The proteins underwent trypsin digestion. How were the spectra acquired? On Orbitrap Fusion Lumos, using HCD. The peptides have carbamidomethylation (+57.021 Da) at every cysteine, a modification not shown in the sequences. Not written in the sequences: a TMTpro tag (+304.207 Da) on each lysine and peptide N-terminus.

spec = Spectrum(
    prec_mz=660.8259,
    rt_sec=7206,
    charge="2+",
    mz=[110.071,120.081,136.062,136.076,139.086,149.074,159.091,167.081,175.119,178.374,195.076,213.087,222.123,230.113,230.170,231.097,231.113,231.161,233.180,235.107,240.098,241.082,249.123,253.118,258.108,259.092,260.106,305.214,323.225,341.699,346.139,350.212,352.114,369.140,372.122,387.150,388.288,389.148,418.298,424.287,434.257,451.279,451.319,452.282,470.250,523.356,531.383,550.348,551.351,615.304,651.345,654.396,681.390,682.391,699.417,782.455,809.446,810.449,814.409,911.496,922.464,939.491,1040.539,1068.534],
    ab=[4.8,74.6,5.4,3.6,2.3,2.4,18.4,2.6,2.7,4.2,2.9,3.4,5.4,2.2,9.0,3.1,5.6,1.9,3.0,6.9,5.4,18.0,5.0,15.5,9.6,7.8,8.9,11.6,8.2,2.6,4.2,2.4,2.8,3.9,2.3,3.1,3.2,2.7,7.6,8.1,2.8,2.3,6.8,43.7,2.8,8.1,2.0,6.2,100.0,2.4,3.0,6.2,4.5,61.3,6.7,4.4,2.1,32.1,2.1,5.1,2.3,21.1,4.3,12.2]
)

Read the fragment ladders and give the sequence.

The precursor appears at m/z 660.8259 with charge 2+; its neutral mass is 1319.637 Da.

b fragments, read from the N-terminus, starting with one proton (1.007):
b1 452.282: +451.275 = F with the terminal +304.21
b2 551.351: +99.069 = V
b3 682.391: +131.040 = M
b4 810.449: +128.058 = Q
b5 939.491: +129.042 = E
b6 1068.534: +129.043 = E
Delta (MH+ - H2O - last b): 234.10 = a gap consistent with A + Y, or F + S, or H + P

Partial sequence: FVMQEE<234.10>.

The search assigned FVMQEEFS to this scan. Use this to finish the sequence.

234.10 = FS (calculated 234.100)
The whole peptide comes to 1319.639 Da, against 1319.637 measured.

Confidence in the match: secure
Peak assignments: immonium F 120.081, int. QE-CO 230.113, int. EE-CO 231.097, y_2-H2O 235.107, int. QE-H2O 240.098, int. EE-H2O 241.082, y_2 253.118, int. QE 258.108, int. EE 259.092, int. MQ 260.106, cleaved tag 305.214, int. QEE-H2O 369.140, int. QEE 387.150, int. MQE 389.148, a_1 424.287, b_1 452.282, a_2 523.356, b_2 551.351, a_3 654.396, b_3 682.391, a_4 782.455, b_4 810.449, a_5 911.496, b_5-NH3 922.464, b_5 939.491, a_6 1040.539, b_6 1068.534